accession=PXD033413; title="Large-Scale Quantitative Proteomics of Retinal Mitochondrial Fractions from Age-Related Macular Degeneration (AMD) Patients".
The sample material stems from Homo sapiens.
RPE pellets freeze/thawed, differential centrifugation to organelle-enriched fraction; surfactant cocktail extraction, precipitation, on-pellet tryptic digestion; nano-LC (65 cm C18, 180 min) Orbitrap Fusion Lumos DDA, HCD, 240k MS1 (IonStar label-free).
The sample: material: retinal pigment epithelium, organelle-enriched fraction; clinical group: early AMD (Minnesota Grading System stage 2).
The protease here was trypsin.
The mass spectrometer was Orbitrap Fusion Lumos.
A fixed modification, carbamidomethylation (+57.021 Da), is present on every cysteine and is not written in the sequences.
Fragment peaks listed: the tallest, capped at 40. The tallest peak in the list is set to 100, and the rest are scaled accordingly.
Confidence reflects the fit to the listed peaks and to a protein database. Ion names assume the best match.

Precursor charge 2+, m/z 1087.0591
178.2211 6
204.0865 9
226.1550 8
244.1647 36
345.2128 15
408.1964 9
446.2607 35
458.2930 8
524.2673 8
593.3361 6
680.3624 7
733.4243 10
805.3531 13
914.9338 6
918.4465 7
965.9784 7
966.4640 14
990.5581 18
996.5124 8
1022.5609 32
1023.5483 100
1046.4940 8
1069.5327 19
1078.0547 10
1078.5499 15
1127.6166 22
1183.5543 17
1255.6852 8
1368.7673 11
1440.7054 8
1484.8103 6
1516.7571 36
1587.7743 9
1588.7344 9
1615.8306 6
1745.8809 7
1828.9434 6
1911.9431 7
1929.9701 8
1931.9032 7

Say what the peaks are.
ion	m/z
y2	244.1647
y3	345.2128
y6	733.4243
y9	990.5581
y10	1127.6166
y11	1255.6852
y12	1368.7673
y15	1745.8809
y17	1931.9032
y17(2+)	966.4640
b7	805.3531
b8	918.4465
b9	1046.4940
b10	1183.5543
b13	1440.7054
b14	1587.7743
b16	1828.9434
b17	1929.9701
y2-H2O	226.1550
b17-H2O	1911.9431
precursor-H2O(2+)	1078.0547
precursor-NH3(2+)	1078.5499

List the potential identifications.
  LKGEMMDLQHGSLFLQTPK (confident, 99%)

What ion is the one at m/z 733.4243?
Ion: y6. m/z: 733.4243. Corresponds to the last 6 residues (FLQTPK), charge 1+.

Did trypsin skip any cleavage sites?
missed=1; after K2.

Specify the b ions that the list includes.
b7, b8, b9, b10, b13, b14, b16 and b17.

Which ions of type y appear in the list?
y2, y3, y6, y9, y10, y11, y12, y15 and y17.